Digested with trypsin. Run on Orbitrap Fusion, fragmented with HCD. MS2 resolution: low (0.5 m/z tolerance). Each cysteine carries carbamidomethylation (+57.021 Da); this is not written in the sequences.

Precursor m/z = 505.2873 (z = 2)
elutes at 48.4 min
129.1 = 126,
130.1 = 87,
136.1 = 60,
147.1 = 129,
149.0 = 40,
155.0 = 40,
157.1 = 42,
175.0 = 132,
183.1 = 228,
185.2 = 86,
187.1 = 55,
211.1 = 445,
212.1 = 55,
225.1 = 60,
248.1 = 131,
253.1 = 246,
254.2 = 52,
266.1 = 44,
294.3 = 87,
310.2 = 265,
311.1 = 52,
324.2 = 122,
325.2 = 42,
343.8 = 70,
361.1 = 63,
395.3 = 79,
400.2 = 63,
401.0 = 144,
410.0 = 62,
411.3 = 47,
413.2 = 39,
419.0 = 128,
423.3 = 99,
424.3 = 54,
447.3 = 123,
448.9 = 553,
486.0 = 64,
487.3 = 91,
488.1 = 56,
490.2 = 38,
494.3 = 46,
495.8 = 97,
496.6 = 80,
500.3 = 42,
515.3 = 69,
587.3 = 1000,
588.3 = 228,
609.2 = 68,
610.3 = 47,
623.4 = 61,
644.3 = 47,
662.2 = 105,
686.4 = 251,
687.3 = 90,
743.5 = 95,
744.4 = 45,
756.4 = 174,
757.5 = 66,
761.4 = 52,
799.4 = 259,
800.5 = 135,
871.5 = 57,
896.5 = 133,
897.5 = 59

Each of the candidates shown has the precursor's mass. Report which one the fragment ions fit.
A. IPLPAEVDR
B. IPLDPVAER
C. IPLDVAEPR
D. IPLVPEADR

Answer: D
The b and y ions that match come to 9 for A, 9 for B, 11 for C and 14 for D.

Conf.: 99%
Assigned peaks: 157.1 y1-H2O | 175.0 y1 | 183.1 a2 | 211.1 b2 | 294.3 y5++ | 324.2 b3 | 343.8 y6++ | 361.1 y3 | 395.3 a4 | 423.3 b4 | 448.9 y8++ | 490.2 y4 | 587.3 y5 | 588.3 y5 13C | 686.4 y6 | 687.3 y6 13C | 799.4 y7 | 800.5 y7 13C | 896.5 y8 | 897.5 y8 13C